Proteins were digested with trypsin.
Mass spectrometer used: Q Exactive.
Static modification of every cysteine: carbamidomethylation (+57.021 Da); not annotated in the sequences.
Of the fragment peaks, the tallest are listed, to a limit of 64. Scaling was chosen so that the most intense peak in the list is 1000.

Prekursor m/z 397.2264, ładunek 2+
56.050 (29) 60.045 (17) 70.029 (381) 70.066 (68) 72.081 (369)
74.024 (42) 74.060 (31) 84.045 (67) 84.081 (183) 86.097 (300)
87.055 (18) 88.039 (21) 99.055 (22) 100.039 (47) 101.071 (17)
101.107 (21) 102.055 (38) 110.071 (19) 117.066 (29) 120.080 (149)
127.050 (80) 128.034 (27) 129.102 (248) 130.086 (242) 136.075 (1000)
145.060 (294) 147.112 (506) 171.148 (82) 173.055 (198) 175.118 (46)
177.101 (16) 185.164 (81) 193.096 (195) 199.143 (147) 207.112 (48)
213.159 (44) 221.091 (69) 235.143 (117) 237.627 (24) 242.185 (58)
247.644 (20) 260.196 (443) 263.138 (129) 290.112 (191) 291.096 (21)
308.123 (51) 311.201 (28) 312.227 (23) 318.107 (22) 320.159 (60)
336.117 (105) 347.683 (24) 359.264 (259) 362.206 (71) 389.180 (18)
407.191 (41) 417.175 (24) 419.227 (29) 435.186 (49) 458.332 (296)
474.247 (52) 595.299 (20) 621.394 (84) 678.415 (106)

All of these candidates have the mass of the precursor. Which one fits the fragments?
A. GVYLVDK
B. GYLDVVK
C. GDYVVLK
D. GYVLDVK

Option: C; peptide: GDYVVLK. b and y ions matched: 2 for A, 2 for B, 9 for C and 3 for D.

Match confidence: 0.98
What each peak is: immonium V = 72.081; immonium K-NH3 = 84.081; immonium L/I = 86.097; immonium D = 88.039; immonium K = 101.107; y1-H2O = 129.102; y1-NH3 = 130.086; immonium Y = 136.075; a2 = 145.060; y1 = 147.112; int. VV-CO = 171.148; b2 = 173.055; int. VL-CO = 185.164; int. VV = 199.143; int. VL = 213.159; int. YV-CO = 235.143; y2-H2O = 242.185; y2 = 260.196; int. YV = 263.138; a3 = 308.123; y5++ = 311.201; int. VVL = 312.227; b3-H2O = 318.107; b3 = 336.117; y3 = 359.264; int. YVV = 362.206; a4 = 407.191; b4-H2O = 417.175; b4 = 435.186; y4 = 458.332; y5 = 621.394